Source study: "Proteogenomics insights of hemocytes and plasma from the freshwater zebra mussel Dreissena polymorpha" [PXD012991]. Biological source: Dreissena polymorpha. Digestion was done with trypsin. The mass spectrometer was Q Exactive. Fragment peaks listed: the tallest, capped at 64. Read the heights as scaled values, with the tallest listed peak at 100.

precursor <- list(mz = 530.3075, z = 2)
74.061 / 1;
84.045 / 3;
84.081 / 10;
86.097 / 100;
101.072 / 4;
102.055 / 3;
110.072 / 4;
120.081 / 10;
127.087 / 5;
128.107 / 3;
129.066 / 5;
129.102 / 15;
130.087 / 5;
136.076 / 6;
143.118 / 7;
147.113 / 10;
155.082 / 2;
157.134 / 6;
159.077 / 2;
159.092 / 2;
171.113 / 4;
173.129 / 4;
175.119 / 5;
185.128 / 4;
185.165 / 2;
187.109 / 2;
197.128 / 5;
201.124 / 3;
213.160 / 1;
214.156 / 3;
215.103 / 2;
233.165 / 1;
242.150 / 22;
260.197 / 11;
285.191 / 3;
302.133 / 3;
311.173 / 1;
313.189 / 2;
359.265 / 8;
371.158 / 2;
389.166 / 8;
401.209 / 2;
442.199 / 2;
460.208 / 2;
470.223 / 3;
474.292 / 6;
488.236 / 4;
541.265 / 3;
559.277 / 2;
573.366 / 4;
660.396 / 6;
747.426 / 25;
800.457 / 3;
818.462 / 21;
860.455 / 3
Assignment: AGLASSVDVLK
Assignment confidence: very high
PTMs: none
Chemical formula: C46H82N12O16
Theoretical neutral mass: 1058.5972 Da
Matched intensity: 79%
From protein: Aminopeptidase (DPMN_188354, A0A9D4DQQ9)
Protein's organism: Dreissena polymorpha
Order not fixed by the main ion series: A1-G2
What each peak is:
74.061 / 1 ?;
84.045 / 3 ?;
84.081 / 10 immonium K-NH3;
86.097 / 100 immonium L/I;
101.072 / 4 a2;
102.055 / 3 ?;
110.072 / 4 ?;
120.081 / 10 ?;
127.087 / 5 ?;
128.107 / 3 ?;
129.066 / 5 b2;
129.102 / 15 y1-H2O;
130.087 / 5 y1-NH3;
136.076 / 6 ?;
143.118 / 7 internal-GL-CO;
147.113 / 10 y1;
155.082 / 2 ?;
157.134 / 6 internal-LA-CO;
159.077 / 2 internal-AS;
159.092 / 2 ?;
171.113 / 4 internal-GL;
173.129 / 4 ?;
175.119 / 5 ?;
185.128 / 4 internal-LA;
185.165 / 2 internal-VL-CO;
187.109 / 2 internal-SV;
197.128 / 5 ?;
201.124 / 3 ?;
213.160 / 1 internal-VL;
214.156 / 3 a3;
215.103 / 2 internal-VD;
233.165 / 1 ?;
242.150 / 22 b3;
260.197 / 11 y2;
285.191 / 3 a4;
302.133 / 3 internal-SVD;
311.173 / 1 ?;
313.189 / 2 b4;
359.265 / 8 y3;
371.158 / 2 ?;
389.166 / 8 internal-SSVD;
401.209 / 2 ?;
442.199 / 2 ?;
460.208 / 2 ?;
470.223 / 3 ?;
474.292 / 6 y4;
488.236 / 4 ?;
541.265 / 3 ?;
559.277 / 2 ?;
573.366 / 4 y5;
660.396 / 6 y6;
747.426 / 25 y7;
800.457 / 3 y8-H2O;
818.462 / 21 y8;
860.455 / 3 ?